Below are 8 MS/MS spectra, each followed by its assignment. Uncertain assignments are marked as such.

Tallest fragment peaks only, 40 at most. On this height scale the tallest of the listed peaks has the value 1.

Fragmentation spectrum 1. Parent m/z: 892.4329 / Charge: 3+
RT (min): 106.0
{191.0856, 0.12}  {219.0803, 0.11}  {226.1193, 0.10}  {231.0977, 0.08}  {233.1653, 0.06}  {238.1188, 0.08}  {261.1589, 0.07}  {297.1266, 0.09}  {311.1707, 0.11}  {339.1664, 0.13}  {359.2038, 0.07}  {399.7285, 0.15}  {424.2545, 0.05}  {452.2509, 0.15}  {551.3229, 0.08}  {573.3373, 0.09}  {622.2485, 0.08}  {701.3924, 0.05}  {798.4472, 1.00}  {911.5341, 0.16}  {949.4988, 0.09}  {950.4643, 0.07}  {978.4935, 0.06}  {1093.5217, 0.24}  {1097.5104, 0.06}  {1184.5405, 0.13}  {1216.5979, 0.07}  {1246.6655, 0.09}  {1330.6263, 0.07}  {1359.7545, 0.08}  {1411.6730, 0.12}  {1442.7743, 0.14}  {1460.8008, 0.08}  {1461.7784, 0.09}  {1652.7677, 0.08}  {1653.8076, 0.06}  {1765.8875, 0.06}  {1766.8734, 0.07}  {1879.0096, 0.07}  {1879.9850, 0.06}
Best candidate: TELKPDFFDPASIMDESVLGVSMF
Probability correct: 60%
Observed mass: 2674.277 Da
Peak labels: 297.13 is y2 +MF, 231.10 is b2 +TE, 978.49 is b8, 1093.52 is b9 +D, 950.46 is y9-H2O, 551.32 is b5-H2O, 1330.63 is b12-H2O

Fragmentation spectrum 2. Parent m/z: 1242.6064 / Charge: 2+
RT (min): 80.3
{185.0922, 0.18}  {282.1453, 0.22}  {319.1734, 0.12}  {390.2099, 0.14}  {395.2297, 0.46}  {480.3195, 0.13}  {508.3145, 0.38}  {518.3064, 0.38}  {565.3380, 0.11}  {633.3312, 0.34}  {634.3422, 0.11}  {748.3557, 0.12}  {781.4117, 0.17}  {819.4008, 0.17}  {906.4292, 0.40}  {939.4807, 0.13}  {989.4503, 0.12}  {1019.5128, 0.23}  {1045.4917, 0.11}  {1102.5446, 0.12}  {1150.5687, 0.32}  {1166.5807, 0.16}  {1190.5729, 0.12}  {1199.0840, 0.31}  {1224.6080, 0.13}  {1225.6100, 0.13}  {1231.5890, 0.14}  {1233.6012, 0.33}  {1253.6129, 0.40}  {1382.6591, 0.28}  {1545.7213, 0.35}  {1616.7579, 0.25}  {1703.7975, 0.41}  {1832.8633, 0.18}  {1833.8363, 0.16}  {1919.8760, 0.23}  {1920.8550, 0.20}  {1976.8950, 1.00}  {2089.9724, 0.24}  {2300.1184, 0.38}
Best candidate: SPPLIGSESAYESFLSADDKASGR
Probability correct: 99%
Modifications: none; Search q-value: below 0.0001; Observed mass: 2483.198 Da
Peak labels: 319.17 is y3 +SGR, 390.21 is y4 +A, 518.31 is y5 +K, 633.33 is y6 +D, 748.36 is y7 +D, 819.40 is y8 +A, 906.43 is y9 +S, 1019.51 is y10 +L, 1166.58 is y11 +F, 1253.61 is y12 +S, 1382.66 is y13 +E, 1545.72 is y14 +Y, 1616.76 is y15 +A, 1703.80 is y16 +S, 1919.88 is y18 +SE, 1976.90 is y19 +G, 2089.97 is y20 +I, 1045.49 is y20(2+), 2300.12 is y22 +PL, 1150.57 is y22(2+), 1199.08 is y23(2+) +P, 185.09 is b2 +SP, 282.15 is b3 +P, 395.23 is b4 +L, 508.31 is b5 +I, 565.34 is b6 +G, 781.41 is b8 +SE, 939.48 is b10 +SA, 1102.54 is b11 +Y, 1231.59 is b12 +E, 1190.57 is y23-NH3(2+), 480.32 is a5, 1233.60 is prec-H2O(2+)

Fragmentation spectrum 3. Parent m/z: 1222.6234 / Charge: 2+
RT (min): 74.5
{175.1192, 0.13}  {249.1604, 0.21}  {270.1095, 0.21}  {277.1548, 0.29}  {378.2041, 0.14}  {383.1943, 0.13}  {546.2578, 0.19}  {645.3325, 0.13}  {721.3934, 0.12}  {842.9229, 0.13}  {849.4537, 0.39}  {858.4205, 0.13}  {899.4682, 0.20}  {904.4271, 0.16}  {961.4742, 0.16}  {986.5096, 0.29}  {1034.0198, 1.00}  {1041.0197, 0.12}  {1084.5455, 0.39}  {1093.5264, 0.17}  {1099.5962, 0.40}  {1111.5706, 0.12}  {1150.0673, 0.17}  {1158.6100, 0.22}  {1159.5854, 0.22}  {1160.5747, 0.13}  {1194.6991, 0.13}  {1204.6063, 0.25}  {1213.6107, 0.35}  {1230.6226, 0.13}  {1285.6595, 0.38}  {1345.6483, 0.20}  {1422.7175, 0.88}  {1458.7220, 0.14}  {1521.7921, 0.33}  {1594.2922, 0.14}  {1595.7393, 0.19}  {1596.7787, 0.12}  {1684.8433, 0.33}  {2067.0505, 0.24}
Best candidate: YLTPGDIYVHADLHGATSC[+71.0371]VIK
Probability correct: 99%
Modifications: propionamide on C19; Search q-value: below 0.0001; Observed mass: 2443.232 Da
Peak labels: 721.39 is y6, 849.45 is y8 +GA, 986.51 is y9 +H, 1099.60 is y10 +L, 1285.66 is y12 +AD, 1422.72 is y13 +H, 1521.79 is y14 +V, 1684.84 is y15 +Y, 842.92 is y15(2+), 899.47 is y16(2+) +I, 2067.05 is y19 +PGD, 1034.02 is y19(2+), 1084.55 is y20(2+) +T, 277.15 is b2 +YL, 378.20 is b3 +T, 1159.59 is b10, 1230.62 is b11 +A, 1345.65 is b12 +D, 1458.72 is b13 +L, 249.16 is a2, 1213.61 is prec-H2O(2+), 270.11 is internal PGD, 383.19 is internal PGDI, 546.26 is internal PGDIY

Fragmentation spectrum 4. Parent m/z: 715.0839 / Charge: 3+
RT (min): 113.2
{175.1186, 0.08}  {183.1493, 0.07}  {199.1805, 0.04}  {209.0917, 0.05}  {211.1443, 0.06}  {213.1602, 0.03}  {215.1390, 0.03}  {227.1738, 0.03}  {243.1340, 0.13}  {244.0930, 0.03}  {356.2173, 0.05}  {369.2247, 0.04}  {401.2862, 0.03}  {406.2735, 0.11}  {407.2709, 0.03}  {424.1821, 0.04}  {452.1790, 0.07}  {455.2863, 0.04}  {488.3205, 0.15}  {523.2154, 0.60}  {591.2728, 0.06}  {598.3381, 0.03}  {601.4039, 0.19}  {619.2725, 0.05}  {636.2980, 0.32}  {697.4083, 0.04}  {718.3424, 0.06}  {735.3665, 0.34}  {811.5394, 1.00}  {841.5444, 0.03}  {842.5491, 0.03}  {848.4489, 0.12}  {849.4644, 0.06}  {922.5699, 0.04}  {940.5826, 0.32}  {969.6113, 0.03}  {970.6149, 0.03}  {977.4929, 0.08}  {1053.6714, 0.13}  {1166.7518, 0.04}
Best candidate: [-17.0265]-QPENALVLELLEPLLSIIR
Probability correct: 99%
Modifications: cyclisation to pyroglutamate on the N-terminus; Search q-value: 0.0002; Observed mass: 2142.230 Da
Peak labels: 175.12 is y1 +R, 401.29 is y3 +II, 488.32 is y4 +S, 601.40 is y5 +L, 811.54 is y7 +PL, 406.27 is y7(2+), 940.58 is y8 +E, 1053.67 is y9 +L, 1166.75 is y10 +L, 209.09 is b2 +[-17.0265]-QP, 452.18 is b4 +EN, 523.22 is b5 +A, 636.30 is b6 +L, 735.37 is b7 +V, 848.45 is b8 +L, 977.49 is b9 +E, 922.57 is y8-H2O, 619.27 is b6-NH3, 718.34 is b7-NH3, 424.18 is a4, 183.15 is internal PL-CO, 199.18 is internal LL-CO, 211.14 is internal PL, 213.16 is internal LV, 215.14 is internal LE-CO, 227.17 is internal LL, 243.13 is internal LE, 244.09 is internal EN, 356.22 is internal LEL, 455.29 is internal LVLE

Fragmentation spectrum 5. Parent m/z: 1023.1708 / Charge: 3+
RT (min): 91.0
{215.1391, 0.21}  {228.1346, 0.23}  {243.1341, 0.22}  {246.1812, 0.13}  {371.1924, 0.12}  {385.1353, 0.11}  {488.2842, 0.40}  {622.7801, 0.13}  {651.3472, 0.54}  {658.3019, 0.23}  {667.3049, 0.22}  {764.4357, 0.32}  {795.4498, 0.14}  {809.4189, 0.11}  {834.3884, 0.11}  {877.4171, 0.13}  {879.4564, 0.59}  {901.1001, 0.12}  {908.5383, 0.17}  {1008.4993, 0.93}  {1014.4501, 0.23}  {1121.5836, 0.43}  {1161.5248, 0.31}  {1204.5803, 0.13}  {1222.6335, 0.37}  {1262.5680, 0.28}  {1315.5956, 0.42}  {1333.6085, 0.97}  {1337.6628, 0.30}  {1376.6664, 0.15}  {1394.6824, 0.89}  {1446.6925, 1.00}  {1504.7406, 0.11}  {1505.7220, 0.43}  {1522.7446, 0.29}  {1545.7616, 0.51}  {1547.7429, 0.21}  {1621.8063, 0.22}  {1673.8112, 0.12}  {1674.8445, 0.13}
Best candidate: LEQEFTEHFTAIVQGDTLEDIYNQVK
Probability correct: 99%
Modifications: none; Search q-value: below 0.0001; Observed mass: 3066.491 Da
Peak labels: 246.18 is y2 +VK, 488.28 is y4 +NQ, 651.35 is y5 +Y, 764.44 is y6 +I, 879.46 is y7 +D, 1008.50 is y8 +E, 1121.58 is y9 +L, 1222.63 is y10 +T, 1337.66 is y11 +D, 1394.68 is y12 +G, 1522.74 is y13 +Q, 1621.81 is y14 +V, 243.13 is b2 +LE, 371.19 is b3 +Q, 1014.45 is b8, 1161.52 is b9 +F, 1262.57 is b10 +T, 1333.61 is b11 +A, 667.30 is b11(2+), 1446.69 is b12 +I, 1545.76 is b13 +V, 1673.81 is b14 +Q, 1376.67 is y12-H2O, 1504.74 is y13-H2O, 1505.72 is y13-NH3, 622.78 is b10-H2O(2+), 1315.60 is b11-H2O, 658.30 is b11-H2O(2+), 215.14 is a2, 228.13 is internal VQ

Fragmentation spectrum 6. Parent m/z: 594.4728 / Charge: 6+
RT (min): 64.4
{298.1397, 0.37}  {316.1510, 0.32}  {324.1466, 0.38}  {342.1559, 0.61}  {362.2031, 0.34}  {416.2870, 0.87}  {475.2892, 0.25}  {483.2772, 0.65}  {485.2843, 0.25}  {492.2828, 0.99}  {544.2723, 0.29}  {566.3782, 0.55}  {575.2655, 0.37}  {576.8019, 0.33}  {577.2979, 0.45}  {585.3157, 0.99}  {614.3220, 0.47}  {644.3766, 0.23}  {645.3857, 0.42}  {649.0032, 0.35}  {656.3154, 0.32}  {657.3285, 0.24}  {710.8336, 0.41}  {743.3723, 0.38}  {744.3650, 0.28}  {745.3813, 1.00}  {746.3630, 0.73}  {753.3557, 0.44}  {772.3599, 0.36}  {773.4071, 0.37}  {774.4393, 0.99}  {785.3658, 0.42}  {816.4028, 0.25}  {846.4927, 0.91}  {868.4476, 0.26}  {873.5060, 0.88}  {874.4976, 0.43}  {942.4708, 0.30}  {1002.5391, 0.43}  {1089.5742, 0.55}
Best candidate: SPGLGGGEGGSHGVIQDLSILHQHVQQQPAQHHR
Probability correct: 60%
Observed mass: 3560.793 Da
Peak labels: 577.30 is y4, 745.38 is y6 +PA, 544.27 is y13(3+), 575.27 is b14(2+), 753.36 is b17(2+) +IQD, 316.15 is y5-NH3(2+)

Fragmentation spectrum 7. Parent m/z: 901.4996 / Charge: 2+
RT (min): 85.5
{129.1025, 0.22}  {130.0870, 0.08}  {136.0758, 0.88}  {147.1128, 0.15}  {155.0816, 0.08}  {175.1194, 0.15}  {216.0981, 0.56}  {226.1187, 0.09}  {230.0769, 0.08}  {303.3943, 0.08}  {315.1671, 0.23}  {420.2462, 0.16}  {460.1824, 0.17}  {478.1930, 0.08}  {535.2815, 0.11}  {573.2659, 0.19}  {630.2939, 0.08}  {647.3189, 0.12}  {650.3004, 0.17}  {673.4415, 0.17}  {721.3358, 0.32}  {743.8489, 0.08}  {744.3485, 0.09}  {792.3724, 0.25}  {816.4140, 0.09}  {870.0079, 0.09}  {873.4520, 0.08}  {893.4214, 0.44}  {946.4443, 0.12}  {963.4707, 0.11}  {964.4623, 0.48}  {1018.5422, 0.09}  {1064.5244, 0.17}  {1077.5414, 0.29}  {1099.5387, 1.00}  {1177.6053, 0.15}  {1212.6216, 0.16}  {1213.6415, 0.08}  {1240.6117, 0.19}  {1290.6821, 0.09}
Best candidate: GIVELLLTSDNKDGLSK
Probability correct: 90%
Modifications: none; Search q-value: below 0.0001; Observed mass: 1800.985 Da
Peak labels: 147.11 is y1 +K, 963.47 is y9, 1064.52 is y10 +T, 1177.61 is y11 +L, 1290.68 is y12 +L, 129.10 is y1-H2O, 130.09 is y1-NH3, 946.44 is y9-NH3

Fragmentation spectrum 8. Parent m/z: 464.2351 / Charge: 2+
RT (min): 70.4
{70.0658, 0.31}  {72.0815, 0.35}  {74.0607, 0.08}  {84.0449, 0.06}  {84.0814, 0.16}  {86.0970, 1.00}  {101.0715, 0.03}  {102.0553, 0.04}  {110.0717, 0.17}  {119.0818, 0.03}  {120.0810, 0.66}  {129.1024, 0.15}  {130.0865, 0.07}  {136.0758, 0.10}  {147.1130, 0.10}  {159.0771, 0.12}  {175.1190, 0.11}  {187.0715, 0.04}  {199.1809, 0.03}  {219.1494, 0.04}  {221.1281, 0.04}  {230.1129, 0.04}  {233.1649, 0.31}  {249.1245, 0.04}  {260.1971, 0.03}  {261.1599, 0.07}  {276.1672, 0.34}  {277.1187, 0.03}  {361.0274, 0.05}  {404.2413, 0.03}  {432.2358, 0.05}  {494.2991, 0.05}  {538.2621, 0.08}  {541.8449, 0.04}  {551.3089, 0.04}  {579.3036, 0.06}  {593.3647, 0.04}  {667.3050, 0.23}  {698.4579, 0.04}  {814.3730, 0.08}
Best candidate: LFEFDTR
Probability correct: 99%
Modifications: none; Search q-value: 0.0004; Observed mass: 926.456 Da
Peak labels: 175.12 is y1 +R, 276.17 is y2 +T, 538.26 is y4 +FD, 667.31 is y5 +E, 814.37 is y6 +F, 261.16 is b2 +LF, 233.16 is a2, 249.12 is internal FE-CO, 277.12 is internal FE, 74.06 is immonium T, 84.04 is immonium E-H2O, 86.10 is immonium L/I, 102.06 is immonium E, 120.08 is immonium F

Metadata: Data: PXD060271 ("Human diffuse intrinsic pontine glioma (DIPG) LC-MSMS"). Source species: Homo sapiens. The digestion used trypsin. Fragment spectra were generated by HCD and measured on Q Exactive HF.